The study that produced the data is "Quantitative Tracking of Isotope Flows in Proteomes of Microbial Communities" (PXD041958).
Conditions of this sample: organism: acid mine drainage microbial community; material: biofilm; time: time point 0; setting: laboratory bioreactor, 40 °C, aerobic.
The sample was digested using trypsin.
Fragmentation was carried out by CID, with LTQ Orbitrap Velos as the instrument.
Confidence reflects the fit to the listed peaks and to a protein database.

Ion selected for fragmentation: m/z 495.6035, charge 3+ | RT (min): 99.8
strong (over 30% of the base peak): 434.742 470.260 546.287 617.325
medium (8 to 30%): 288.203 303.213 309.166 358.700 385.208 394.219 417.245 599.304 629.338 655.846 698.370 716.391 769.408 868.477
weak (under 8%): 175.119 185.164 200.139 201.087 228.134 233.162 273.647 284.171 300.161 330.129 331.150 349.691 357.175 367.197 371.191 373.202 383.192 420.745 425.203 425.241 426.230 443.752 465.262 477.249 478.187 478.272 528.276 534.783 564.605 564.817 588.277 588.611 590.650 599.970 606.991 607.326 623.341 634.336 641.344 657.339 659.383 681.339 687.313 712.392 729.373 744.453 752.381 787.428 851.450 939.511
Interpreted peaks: [(175.119, "y1 +R"), (288.203, "y2 +I"), (417.245, "y3 +E"), (546.287, "y4 +E"), (273.647, "y4++"), (617.325, "y5 +A"), (309.166, "y5++"), (716.391, "y6 +V"), (358.700, "y6++"), (787.428, "y7 +A"), (394.219, "y7++"), (443.752, "y8++ +V"), (564.817, "y10++ +EI"), (629.338, "y11++ +E"), (228.134, "b2 +NL"), (357.175, "b3 +E"), (599.304, "b5 +EI"), (698.370, "b6 +V"), (769.408, "b7 +A"), (868.477, "b8 +V"), (939.511, "b9 +A"), (528.276, "y4-H2O"), (300.161, "y5-H2O++"), (349.691, "y6-H2O++"), (681.339, "b6-NH3"), (752.381, "b7-NH3"), (851.450, "b8-NH3"), (200.139, "a2"), (201.087, "internal AE"), (330.129, "internal AEE"), (371.191, "internal AVAE")]
Rank 1: NLEEIVAVAEEIR
Confidence: 0.99
PTMs: none; Calculated mass: 1483.7882 Da; Mass error: +0.3 ppm; Bond coverage: 10 of 12; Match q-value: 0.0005; Measured neutral mass: 1483.789 Da; Order not fixed by the main ion series: N1-L2, E4-I5